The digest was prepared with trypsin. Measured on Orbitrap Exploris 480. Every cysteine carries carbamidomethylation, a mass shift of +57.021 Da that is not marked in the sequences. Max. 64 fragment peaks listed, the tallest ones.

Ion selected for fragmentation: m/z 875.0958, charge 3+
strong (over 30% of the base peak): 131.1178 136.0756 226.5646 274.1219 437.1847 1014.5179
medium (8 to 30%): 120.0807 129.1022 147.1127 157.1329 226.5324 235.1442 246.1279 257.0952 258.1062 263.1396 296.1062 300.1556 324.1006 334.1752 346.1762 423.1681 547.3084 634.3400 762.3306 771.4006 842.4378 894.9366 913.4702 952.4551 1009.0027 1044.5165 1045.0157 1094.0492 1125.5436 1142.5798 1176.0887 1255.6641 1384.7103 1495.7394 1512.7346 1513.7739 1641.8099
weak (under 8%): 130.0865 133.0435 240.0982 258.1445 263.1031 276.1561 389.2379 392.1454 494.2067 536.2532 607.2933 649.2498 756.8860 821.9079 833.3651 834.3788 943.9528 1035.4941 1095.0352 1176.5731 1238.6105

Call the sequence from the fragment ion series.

A precursor at m/z 875.0958 with charge 3+ means a neutral mass of 2622.266 Da.

Starting from water plus a proton (19.018), the y series reads from the C-terminus:
y1 147.1127: +128.0949 = K
y2 276.1561: +129.0434 = E
y3 389.2379: +113.0818 = L/I
y5 547.3084: +158.0705 = possibly A + S, or G + T (order not shown)
y6 634.3400: +87.0316 = S
y7 771.4006: +137.0606 = H
y8 842.4378: +71.0372 = A
y9 913.4702: +71.0324 = A
y10 1014.5179: +101.0477 = T
y11 1142.5798: +128.0619 = Q
y12 1255.6641: +113.0843 = L/I
y13 1384.7103: +129.0462 = E
y15 1641.8099: +257.0996 = possibly A + W, or C(+57.02) + P, or E + Q (order not shown)
From the last y ion to the intact peptide (MH+): 981.46 = an unread stretch

Reading the b ions from the N-terminus, with a proton (1.007) as the start:
b2 274.1219: +273.1146 = possibly C(+57.02) + L/I, or S + W (order not shown)
b3 437.1847: +163.0628 = Y
b4 536.2532: +99.0685 = V
b5 607.2933: +71.0401 = A

Across the two ladders, b 607.2933 to the complement of y 1641.8099: 375.18 = an unread stretch

Reading, N- to C-terminus: {273.1146}YVA{375.18}{257.0996}ELQTAAHS{158.0705}LEK (unresolved stretches are given as masses). L = Leu or Ile.

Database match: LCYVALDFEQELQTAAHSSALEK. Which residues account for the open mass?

- LC[+57.0215]: calculated 273.115, observed 273.1146
- LDF: calculated 375.179, observed 375.18
- EQ: calculated 257.101, observed 257.0996
- SA: calculated 158.069, observed 158.0705
Its calculated mass is 2622.264 Da, and the precursor gives 2622.266.

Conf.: 99%
Identified fragments:
120.0807 immonium F
129.1022 y1-H2O
130.0865 y1-NH3
133.0435 immonium C(cam)
136.0756 immonium Y
147.1127 y1
235.1442 int(YV-CO)
240.0982 int(EQ-H2O)
246.1279 a2
258.1062 int(EQ)
258.1445 y2-H2O
263.1031 int(DF)
263.1396 int(YV)
274.1219 b2
276.1561 y2
296.1062 int(CY-CO)
300.1556 int(ALD)
324.1006 int(CY)
334.1752 int(YVA)
389.2379 y3
392.1454 int(DFE)
423.1681 int(CYV)
437.1847 b3
494.2067 int(CYVA)
536.2532 b4
547.3084 y5
607.2933 b5
634.3400 y6
756.8860 y14 2+
771.4006 y7
842.4378 y8
894.9366 y16 2+
913.4702 y9
952.4551 y17 2+
1009.0027 y18 2+
1014.5179 y10
1044.5165 y19 2+
1045.0157 y19 2+ isotope
1094.0492 y20 2+
1125.5436 y11-NH3
1142.5798 y11
1255.6641 y12
1384.7103 y13
1495.7394 y14-NH3
1641.8099 y15